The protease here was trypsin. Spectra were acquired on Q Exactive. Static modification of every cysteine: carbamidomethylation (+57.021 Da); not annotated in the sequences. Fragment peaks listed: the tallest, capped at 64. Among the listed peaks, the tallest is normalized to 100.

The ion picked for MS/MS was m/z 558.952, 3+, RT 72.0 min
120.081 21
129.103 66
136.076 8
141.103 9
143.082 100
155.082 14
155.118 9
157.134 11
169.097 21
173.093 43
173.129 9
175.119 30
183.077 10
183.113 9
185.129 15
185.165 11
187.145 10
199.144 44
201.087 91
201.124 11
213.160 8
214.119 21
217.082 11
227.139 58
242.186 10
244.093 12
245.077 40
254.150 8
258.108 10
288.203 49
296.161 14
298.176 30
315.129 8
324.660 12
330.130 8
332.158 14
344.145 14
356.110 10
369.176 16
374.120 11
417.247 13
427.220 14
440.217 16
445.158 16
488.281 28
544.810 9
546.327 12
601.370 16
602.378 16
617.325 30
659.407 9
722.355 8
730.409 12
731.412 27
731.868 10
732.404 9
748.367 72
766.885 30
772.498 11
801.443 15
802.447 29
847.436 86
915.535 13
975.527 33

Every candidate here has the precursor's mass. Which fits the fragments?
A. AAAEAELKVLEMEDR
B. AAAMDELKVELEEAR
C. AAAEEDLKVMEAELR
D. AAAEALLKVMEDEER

AAAEEDLKVMEAELR, choice C. b and y ions matched in the spectrum: 4 for A, 5 for B, 12 for C and 4 for D.

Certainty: near certain
Fragment assignments: 143.082 [b2], 847.436 [y7], 748.367 [y6], 288.203 [y2], 975.527 [y8], 617.325 [y5], 766.885 [y13²⁺], 175.119 [y1], 488.281 [y4], 214.119 [b3], 445.158 [AEED internal], 417.247 [y3], 374.120 [EED internal], 356.110 [EED-H2O internal], 544.810 [y9²⁺], 330.130 [AEE internal], 722.355 [y12-H2O²⁺]